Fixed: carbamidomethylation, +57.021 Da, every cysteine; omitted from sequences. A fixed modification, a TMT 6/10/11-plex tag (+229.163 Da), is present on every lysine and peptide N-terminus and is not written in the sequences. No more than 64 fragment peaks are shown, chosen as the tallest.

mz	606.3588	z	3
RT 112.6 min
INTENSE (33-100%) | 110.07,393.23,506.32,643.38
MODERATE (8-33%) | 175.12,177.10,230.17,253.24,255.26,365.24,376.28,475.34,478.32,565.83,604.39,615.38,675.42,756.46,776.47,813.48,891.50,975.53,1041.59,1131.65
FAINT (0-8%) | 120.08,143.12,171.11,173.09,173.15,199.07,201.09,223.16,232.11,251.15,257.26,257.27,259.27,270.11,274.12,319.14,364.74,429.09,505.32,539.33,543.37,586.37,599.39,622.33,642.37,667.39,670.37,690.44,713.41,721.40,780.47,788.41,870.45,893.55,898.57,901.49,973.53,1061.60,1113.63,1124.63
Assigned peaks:
- y1, 376.28
- y2, 475.34
- y3, 604.39
- y4, 675.42
- y5, 776.47
- y6, 891.50
- y8, 1061.60
- b1, 393.23
- b2, 506.32
- b3, 643.38
- b4, 756.46
- b5, 813.48
- b7, 1041.59
- b11(2+), 721.40
- y3-H2O, 586.37
- b8-H2O, 1124.63
- a1, 365.24
- a2, 478.32
- a3, 615.38
- int(IG-CO), 143.12
- int(IG), 171.11
- int(TA), 173.09
- int(AE), 201.09
- int(IH-CO), 223.16
- int(IH), 251.15
- Imm-H, 110.07
- intact tag, 230.17
Proposed peptide: YIHIGIDTAEVK
Reliability: confident
Modifications: only the fixed ones
Theoretical neutral mass: 1816.0500 Da
Explained intensity: 71%
Cleavages seen: 11 of 11
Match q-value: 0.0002
Source protein: Complement C3-like (A0A3Q2EAS2)
Taxon: Cyprinodon variegatus
Observed mass: 1816.055 Da
Stretches of unproven order: none

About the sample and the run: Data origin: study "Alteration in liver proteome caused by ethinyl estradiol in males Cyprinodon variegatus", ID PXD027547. Organism of origin: Cyprinodon variegatus. Recorded for this sample: run type: fraction series; material: liver; sex: male; TMT mix: 5 ethinyl estradiol 100 ng/L pools and 5 solvent control (DMSO) pools; time: 7 days exposure. The proteins underwent trypsin digestion. Mass spectrometer: LTQ Orbitrap Elite.